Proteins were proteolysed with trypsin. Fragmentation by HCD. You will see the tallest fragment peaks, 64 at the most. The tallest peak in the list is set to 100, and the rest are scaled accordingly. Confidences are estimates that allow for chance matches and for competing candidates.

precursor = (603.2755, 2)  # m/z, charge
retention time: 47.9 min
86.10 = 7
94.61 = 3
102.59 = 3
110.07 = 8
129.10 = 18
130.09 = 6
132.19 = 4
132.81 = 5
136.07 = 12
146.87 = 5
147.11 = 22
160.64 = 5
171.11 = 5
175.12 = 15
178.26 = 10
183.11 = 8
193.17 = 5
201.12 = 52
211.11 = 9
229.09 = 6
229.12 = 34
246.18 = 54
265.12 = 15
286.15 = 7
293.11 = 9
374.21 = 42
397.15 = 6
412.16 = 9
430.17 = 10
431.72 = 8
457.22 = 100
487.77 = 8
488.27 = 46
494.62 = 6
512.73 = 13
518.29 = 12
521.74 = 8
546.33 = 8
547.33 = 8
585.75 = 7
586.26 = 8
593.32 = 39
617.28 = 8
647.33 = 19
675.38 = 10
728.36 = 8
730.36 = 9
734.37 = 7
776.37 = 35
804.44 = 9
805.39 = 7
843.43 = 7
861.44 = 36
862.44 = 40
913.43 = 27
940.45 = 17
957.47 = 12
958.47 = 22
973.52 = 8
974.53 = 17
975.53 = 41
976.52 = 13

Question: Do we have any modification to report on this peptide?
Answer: No reportable modification.

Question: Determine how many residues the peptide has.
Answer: Peptide length = 9 residues.

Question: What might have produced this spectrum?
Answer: YEHEEEITR
How sure: secure
Not ruled out: none

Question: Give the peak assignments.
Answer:
y1	175.12
y4	518.29
y5	647.33
y6	776.37
y7	913.43
y7++	457.22
y8++	521.74
b2	293.11
b3	430.17
y8-H2O++	512.73
b3-H2O	412.16
a2	265.12
immonium L/I	86.10
immonium H	110.07
immonium Y	136.07

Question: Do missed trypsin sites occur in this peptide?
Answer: There are none.

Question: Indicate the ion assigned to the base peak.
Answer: Peak at m/z 457.22, assigned y7++: the last 7 residues (HEEEITR), charge 2+.